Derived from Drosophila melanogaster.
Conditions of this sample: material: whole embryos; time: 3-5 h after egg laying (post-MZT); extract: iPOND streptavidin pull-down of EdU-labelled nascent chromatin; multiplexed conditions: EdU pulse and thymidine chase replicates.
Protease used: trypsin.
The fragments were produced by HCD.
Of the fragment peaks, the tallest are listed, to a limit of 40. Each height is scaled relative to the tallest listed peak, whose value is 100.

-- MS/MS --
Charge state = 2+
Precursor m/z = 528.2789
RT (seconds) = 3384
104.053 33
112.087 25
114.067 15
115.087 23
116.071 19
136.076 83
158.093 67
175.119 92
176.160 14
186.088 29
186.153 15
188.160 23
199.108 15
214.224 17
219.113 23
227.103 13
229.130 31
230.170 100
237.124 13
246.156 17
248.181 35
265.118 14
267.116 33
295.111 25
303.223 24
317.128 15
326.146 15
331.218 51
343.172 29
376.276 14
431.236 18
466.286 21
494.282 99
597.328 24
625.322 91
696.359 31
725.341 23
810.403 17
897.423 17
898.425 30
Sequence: [+229.1629]-TYMANAR
Certainty: 0.99
Formula: C42[13C]4H75N12[15N]O13S
Precursor mass error: -0.0 ppm
Matched intensity: 76%
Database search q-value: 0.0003
Protein match: Recombination repair protein 1 (Rrp1, P27864)
Position in protein: 629-635
Taxon: Drosophila melanogaster
Termini: one end was not made by the enzyme
Peaks accounted for: y1 at 175.119, y2 at 246.156, y4 at 431.236, y6 at 725.341, b1 at 331.218, b2 at 494.282, b3 at 625.322, b4 at 696.359, b5 at 810.403, y1-NH3 at 158.093, y2-NH3 at 229.130, y3-NH3 at 343.172, a1 at 303.223, a2 at 466.286, a3 at 597.328, internal AN at 186.088, internal YM-CO at 267.116, internal YM at 295.111, internal MAN at 317.128, M immonium at 104.053, R-NH3 immonium at 112.087, Y immonium at 136.076, cleaved tag at 230.170